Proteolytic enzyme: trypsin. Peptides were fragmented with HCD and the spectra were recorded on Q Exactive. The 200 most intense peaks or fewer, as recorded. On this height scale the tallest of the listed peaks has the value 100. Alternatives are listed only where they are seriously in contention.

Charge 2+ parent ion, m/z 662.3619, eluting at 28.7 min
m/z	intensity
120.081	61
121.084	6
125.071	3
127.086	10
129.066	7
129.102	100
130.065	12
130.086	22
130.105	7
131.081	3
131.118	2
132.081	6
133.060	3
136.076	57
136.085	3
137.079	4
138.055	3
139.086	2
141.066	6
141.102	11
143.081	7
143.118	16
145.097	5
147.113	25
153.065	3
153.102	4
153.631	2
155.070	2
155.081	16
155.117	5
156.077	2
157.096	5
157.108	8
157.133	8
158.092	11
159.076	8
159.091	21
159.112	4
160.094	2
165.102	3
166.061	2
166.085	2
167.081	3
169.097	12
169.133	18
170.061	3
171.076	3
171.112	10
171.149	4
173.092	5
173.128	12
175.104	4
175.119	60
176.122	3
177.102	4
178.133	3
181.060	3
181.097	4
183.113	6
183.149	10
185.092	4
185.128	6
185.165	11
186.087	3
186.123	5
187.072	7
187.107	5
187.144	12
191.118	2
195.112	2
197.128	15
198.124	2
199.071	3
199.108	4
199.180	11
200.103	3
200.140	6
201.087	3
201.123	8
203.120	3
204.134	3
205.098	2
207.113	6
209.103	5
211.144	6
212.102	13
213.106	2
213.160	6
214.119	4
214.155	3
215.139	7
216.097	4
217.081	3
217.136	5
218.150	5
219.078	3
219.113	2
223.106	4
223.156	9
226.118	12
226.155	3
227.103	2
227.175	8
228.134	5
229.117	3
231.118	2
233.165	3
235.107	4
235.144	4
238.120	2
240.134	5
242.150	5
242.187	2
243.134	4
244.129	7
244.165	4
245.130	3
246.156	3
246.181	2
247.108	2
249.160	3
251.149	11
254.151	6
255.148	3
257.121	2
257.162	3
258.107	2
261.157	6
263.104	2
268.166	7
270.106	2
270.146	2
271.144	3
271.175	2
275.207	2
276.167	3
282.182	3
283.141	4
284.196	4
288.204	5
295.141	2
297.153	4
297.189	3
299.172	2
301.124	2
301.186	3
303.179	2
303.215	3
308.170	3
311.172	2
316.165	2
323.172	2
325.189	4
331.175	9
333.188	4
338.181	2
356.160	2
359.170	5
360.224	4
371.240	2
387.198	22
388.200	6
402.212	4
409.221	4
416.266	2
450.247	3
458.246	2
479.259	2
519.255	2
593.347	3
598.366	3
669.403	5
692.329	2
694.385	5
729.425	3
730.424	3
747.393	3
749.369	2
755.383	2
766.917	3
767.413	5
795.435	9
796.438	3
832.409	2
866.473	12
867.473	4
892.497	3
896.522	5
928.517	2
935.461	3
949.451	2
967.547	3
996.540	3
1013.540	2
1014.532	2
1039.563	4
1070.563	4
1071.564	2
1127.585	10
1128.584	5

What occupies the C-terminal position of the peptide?
R, that is, arginine.

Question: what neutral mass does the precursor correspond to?
The value is 1322.709 Da, the product of (m/z − 1.00728) and 2.

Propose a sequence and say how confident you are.
VPGGFATTALAYR
Assignment confidence: very likely, 90%

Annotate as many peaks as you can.
175.119 = y1, 338.181 = y2, 409.221 = y3, 593.347 = y5, 694.385 = y6, 795.435 = y7, 866.473 = y8, 1013.540 = y9, 1070.563 = y10, 1127.585 = y11, 197.128 = b2, 254.151 = b3, 311.172 = b4, 157.108 = y1-H2O, 158.092 = y1-NH3, 169.133 = a2, 226.155 = a3, 212.102 = int PGG, 359.170 = int PGGF, 120.081 = immonium F, 136.076 = immonium Y, 121.084 = immonium F isotope, 137.079 = immonium Y isotope, 176.122 = y1 isotope, 213.106 = int PGG isotope, 796.438 = y7 isotope, 867.473 = y8 isotope, 1071.564 = y10 isotope, 1128.584 = y11 isotope

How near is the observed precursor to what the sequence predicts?
Expected m/z 662.3564; deviation +8.3 ppm.

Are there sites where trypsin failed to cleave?
No site was missed.